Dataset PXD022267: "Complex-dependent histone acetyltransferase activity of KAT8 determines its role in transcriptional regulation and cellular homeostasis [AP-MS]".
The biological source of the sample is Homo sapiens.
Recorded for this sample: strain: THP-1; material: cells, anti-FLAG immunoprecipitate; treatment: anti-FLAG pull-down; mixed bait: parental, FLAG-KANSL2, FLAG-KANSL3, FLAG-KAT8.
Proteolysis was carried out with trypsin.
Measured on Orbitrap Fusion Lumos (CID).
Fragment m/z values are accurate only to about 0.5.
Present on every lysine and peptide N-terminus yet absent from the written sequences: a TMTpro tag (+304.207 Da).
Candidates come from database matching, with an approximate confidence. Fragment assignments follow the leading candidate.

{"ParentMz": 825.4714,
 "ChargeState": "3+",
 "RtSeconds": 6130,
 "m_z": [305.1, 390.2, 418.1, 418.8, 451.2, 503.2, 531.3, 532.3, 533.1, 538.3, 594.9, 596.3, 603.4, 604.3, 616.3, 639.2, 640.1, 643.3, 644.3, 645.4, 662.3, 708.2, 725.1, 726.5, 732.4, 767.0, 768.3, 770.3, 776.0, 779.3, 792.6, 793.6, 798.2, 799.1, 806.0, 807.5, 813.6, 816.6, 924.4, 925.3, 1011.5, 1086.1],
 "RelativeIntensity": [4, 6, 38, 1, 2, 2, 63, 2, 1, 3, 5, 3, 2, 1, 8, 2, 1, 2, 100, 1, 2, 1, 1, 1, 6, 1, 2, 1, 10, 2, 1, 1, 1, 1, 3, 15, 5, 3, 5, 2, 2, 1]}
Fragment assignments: b12²⁺ (776.0); b11²⁺ (732.4); y6 (924.4); y2 (538.3); y1 (451.2); y6 13C (925.3); y7 (1011.5)
Rank 1: NLIYLATIADASPTSTSK (0.90)
Molecular formula: C98[13C]14H186N22[15N]4O35 | Calculated mass: 2473.3925 Da | Mass error: -0.1 ppm | Matched intensity: 10% | Cleavages seen: 4 of 17 | Source protein: SS18-like protein 2 (SS18L2, Q9UHA2) | Species: Homo sapiens | Precursor neutral mass: 2473.392 Da